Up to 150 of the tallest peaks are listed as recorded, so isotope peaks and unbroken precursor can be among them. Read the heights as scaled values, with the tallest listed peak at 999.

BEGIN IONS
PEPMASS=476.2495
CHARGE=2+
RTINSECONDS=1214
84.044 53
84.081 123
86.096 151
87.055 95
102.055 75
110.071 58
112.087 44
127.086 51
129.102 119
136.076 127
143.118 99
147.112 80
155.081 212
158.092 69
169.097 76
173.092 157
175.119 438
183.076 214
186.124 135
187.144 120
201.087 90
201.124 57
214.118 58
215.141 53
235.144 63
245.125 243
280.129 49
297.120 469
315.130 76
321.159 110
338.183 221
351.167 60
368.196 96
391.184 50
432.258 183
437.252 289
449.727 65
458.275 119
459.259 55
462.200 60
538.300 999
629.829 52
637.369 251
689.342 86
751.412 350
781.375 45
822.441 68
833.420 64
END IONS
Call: EANVTVYR, probability 99%
Modifications: none
Formula: C41H66N12O14
Monoisotopic mass: 950.4821 Da
Precursor error: +2.4 ppm
Backbone bonds with an ion: 7 of 7
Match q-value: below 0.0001
Species: Toxoplasma gondii
Order not shown by the fragments: none
Peak assignments: imm. E-18 = 84.044, imm. N = 87.055, a1 = 102.055, imm. R-17 = 112.087, imm. Y = 136.076, y1-17 = 158.092, a2 = 173.092, y1 = 175.119, b2-18 = 183.076, internal-NV-28 = 186.124, b2 = 201.087, internal-VT = 201.124, internal-NV = 214.118, b3-18 = 297.120, b3 = 315.130, y2-17 = 321.159, y2 = 338.183, y3 = 437.252, y4 = 538.300, y5 = 637.369, y6 = 751.412, y7 = 822.441

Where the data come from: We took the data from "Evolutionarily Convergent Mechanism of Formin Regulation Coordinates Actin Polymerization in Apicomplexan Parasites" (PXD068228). The specimen is from Toxoplasma gondii ME49. Conditions of this sample: strain: ME49; extract: in-gel tryptic digest. Protein cleavage by trypsin. Instrument: Orbitrap Eclipse.